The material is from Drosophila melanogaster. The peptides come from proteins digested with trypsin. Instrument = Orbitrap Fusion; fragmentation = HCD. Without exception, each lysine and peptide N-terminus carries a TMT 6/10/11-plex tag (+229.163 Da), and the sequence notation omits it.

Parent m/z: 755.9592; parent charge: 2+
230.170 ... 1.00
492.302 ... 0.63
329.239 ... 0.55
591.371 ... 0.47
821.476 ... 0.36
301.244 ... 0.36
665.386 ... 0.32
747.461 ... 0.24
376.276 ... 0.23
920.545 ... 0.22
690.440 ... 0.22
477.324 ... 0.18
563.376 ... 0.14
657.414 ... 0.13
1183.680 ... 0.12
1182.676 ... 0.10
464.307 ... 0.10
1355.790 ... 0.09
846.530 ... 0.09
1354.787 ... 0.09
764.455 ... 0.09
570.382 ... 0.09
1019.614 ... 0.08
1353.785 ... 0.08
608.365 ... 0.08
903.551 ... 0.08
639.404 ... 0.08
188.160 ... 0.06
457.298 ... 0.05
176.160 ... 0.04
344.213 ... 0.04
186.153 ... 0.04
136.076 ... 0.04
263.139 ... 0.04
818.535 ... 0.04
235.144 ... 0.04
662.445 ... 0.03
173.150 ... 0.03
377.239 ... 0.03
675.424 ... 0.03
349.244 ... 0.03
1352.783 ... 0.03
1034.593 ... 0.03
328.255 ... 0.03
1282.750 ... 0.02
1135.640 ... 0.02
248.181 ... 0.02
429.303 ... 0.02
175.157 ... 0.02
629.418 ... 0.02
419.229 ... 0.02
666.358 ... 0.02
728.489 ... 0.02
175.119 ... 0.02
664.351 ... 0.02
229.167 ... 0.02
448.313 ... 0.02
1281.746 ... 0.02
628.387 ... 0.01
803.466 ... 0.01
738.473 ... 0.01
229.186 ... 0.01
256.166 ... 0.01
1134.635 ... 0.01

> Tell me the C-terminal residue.
That is lysine (K).

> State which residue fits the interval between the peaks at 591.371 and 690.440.
The observed gap, 99.069, agrees with the residue mass of valine (V), 99.068.

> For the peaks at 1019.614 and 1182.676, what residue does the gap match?
A residue mass of 163.063, that of tyrosine (Y), matches the observed gap of 163.062.

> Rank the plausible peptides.
- VYVVGVGMTK (confident, 99%)

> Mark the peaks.
cleaved tag: 230.170
b2: 492.302
b1: 329.239
b3: 591.371
y6: 821.476
a1: 301.244
y4: 665.386
b5: 747.461
y1: 376.276
y7: 920.545
b4: 690.440
y2: 477.324
a3: 563.376
y9 isotope: 1183.680
y9: 1182.676
a2: 464.307
b6: 846.530
y5: 764.455
y8: 1019.614
y3: 608.365
b7: 903.551
Y immonium: 136.076
int. YV: 263.139
a6: 818.535
int. YV-CO: 235.144
a4: 662.445
b8: 1034.593
b9: 1135.640
int. YVVG: 419.229
y6-H2O: 803.466
int. VVG: 256.166

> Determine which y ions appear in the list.
y1, y2, y3, y4, y5, y6, y7, y8 and y9.